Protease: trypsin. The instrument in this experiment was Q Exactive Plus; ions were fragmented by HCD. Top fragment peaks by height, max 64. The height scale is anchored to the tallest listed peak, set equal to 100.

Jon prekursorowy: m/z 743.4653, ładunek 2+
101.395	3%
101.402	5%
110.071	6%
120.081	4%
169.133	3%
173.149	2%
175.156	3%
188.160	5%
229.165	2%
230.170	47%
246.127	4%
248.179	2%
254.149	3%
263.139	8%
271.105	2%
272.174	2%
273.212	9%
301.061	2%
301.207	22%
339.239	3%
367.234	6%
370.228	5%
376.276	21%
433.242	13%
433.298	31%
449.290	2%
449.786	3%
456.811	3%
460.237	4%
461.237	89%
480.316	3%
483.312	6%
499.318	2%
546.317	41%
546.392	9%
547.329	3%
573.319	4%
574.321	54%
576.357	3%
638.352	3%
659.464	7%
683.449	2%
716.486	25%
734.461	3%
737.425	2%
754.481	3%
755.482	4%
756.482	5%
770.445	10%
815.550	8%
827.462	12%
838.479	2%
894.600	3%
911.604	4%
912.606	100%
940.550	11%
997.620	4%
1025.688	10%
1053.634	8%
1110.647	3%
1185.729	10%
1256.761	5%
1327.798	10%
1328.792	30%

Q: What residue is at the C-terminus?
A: K, lysine.

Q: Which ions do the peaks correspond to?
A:
y1 +K[TMT6plex]: 376.276
y2 +G: 433.298
y4 +LL: 659.464
y5 +G: 716.486
y6 +V: 815.550
y7 +P: 912.606
y7++: 456.811
y8 +I: 1025.688
y9 +C[Carbamidomethyl]: 1185.729
b1 +[TMT6plex]-A: 301.207
b2 +C[Carbamidomethyl]: 461.237
b3 +I: 574.321
b5 +PV: 770.445
b6 +G: 827.462
b7 +L: 940.550
b8 +L: 1053.634
b9 +G: 1110.647
a1: 273.212
a2: 433.242
a3: 546.317
precursor-H2O++: 734.461
internal PVG: 254.149
internal IPVG: 367.234
internal PVGLL: 480.316
whole tag: 230.170

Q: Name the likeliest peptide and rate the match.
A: [TMT6plex]-AC[Carbamidomethyl]IPVGLLGK[TMT6plex]
Probability: 99%

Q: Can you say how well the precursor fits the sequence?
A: The calculated m/z comes out at 743.4650, for an error of +0.4 ppm.

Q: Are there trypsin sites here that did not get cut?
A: No, none.

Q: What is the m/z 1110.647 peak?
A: Peak at m/z 1110.647, assigned b9: the first 9 residues (ACIPVGLLG), charge 1+.